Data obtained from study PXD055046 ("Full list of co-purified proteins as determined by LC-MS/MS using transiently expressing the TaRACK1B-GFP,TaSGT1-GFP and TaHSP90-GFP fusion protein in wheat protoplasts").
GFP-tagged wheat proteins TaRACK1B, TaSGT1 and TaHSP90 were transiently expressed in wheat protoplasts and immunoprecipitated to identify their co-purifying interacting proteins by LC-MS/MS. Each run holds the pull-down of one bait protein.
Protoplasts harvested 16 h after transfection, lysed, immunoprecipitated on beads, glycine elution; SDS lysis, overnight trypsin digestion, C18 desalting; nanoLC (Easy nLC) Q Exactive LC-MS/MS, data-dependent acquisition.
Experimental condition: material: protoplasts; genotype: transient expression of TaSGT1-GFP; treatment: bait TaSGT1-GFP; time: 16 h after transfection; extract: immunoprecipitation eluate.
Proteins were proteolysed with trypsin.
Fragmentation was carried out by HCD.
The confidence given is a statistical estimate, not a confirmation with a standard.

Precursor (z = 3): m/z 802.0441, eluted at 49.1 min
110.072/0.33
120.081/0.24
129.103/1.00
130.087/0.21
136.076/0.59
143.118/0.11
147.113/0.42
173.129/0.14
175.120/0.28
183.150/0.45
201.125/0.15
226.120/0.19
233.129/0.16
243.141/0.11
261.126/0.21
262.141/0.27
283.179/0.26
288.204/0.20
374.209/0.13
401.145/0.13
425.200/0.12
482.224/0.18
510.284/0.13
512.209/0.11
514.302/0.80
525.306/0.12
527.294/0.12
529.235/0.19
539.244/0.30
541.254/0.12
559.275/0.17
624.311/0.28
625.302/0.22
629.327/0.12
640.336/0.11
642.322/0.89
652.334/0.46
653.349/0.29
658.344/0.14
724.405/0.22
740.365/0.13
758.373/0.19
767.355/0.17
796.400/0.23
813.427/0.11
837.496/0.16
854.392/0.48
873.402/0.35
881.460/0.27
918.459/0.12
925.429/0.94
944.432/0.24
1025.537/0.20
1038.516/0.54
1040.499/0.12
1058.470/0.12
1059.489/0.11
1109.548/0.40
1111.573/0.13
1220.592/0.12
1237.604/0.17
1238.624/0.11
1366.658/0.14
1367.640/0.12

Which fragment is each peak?
175.120 is y1; 288.204 is y2; 514.302 is y4; 629.327 is y5; 758.373 is y6; 873.402 is y7; 944.432 is y8; 1058.470 is y9; 201.125 is b2; 559.275 is b6; 658.344 is b7; 918.459 is b9; 740.365 is y6-H2O; 640.336 is b7-H2O; 173.129 is a2; 374.209 is internal-PYL; 136.076 is imm Y

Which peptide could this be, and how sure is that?
1. VTGTAEVPYLADENADEDPELR - very strong, 99%

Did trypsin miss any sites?
No missed cleavages.